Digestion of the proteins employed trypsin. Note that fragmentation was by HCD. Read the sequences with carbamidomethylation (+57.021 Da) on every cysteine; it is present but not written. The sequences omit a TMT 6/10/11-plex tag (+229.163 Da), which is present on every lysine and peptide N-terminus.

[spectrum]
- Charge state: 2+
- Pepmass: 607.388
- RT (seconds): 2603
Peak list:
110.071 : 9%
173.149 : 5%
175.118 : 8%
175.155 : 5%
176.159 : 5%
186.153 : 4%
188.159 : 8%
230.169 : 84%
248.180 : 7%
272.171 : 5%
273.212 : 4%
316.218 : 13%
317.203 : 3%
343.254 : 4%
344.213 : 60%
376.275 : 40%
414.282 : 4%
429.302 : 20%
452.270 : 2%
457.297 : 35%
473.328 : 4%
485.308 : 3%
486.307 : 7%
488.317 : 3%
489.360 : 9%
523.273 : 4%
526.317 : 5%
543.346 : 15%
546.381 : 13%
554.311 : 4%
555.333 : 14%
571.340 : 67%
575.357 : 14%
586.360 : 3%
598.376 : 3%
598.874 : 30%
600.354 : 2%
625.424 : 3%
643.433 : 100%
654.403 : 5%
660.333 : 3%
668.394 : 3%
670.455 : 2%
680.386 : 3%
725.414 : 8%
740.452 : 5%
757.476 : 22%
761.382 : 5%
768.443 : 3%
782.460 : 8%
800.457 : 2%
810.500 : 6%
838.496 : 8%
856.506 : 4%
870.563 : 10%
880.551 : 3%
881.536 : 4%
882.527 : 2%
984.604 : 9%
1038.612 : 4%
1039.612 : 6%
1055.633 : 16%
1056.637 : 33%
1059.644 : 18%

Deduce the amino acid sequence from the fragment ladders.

Taking the precursor at m/z 607.388 with its charge of 2+, we get a neutral mass of 1212.761 Da.

Stepping through the y ions from the C-terminus, beginning from water plus a proton (19.018):
y1 376.275: +357.257 = K(+229.16)
y2 489.360: +113.085 = L/I
y3 546.381: +57.021 = G
y4 643.433: +97.052 = P
y5 757.476: +114.043 = N
y6 870.563: +113.087 = L/I
What is left from the last y ion to MH+: 343.21 = N with the terminal +229.16

b ladder from the N-terminus, baseline proton = 1.007:
b1 344.213: +343.206 = N with the terminal +229.16
b2 457.297: +113.084 = L/I
b3 571.340: +114.043 = N
b4 668.394: +97.054 = P
b5 725.414: +57.020 = G
b6 838.496: +113.082 = L/I
From the final b ion to the whole peptide (MH+ minus water): 357.26 = K(+229.16)

The matched peptide is NLNPGLK, calculated mass 1212.760 Da. The masses do not tell L from I, so that choice is not read from the ladders.

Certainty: very strong
Identified fragments:
ion	m/z
whole tag	230.17
a1	316.22
b1	344.21
y1	376.28
a2	429.30
b2	457.30
y2	489.36
a3	543.35
y3	546.38
b3-NH3	554.31
b3	571.34
prec-H2O^2	598.38
prec-NH3^2	598.87
y4-H2O	625.42
y4	643.43
b4	668.39
b5	725.41
y5-NH3	740.45
y5	757.48
a6	810.50
b6	838.50
y6	870.56